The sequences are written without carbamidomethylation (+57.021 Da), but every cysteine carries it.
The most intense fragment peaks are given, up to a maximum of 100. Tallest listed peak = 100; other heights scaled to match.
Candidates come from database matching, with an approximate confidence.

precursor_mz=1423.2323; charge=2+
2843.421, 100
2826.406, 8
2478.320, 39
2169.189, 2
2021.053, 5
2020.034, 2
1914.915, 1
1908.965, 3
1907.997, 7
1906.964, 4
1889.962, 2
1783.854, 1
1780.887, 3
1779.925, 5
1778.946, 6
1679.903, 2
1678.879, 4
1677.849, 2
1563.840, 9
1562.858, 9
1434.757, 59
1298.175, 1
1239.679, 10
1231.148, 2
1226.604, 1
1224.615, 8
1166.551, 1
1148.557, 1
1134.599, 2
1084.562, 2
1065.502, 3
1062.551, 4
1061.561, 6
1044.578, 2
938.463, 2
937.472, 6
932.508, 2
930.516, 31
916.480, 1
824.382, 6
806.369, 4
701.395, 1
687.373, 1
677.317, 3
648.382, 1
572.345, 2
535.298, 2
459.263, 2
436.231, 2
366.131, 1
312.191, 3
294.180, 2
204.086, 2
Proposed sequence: SYDPLTFIQTDKPIYMPGQIVNFR at M+2
Posterior probability: 99%
Modified residues: none
Chemical formula: C132H199N31O37S
Explained intensity: 57%
Bond coverage: 15 of 23
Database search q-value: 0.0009
Peak assignments: internal PLT-H2O = 294.180, internal PLT = 312.191, b3 = 366.131, y3 = 436.231, internal PLTF = 459.263, y4 = 535.298, internal PLTFI = 572.345, y5 = 648.382, b6 = 677.317, b7-H2O = 806.369, b7 = 824.382, y8 = 930.516, b8 = 937.472, y9 = 1061.561, y19^2 = 1134.599, b10-H2O = 1148.557, b10 = 1166.551, y10 = 1224.615, y21-NH3^2 = 1231.148, y21^2 = 1239.679, y12 = 1434.757, y13 = 1562.858, y14 = 1677.849, y15 = 1778.946, y16-NH3 = 1889.962, y16 = 1906.964, y17 = 2020.034, y17+i = 2021.053, y21 = 2478.320

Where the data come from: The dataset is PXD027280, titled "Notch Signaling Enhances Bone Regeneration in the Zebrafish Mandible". Sample from Danio rerio. Proteolytic enzyme: trypsin. Instrument | Q Exactive HF. Charge deconvolution was applied to those fragments whose charge was readable.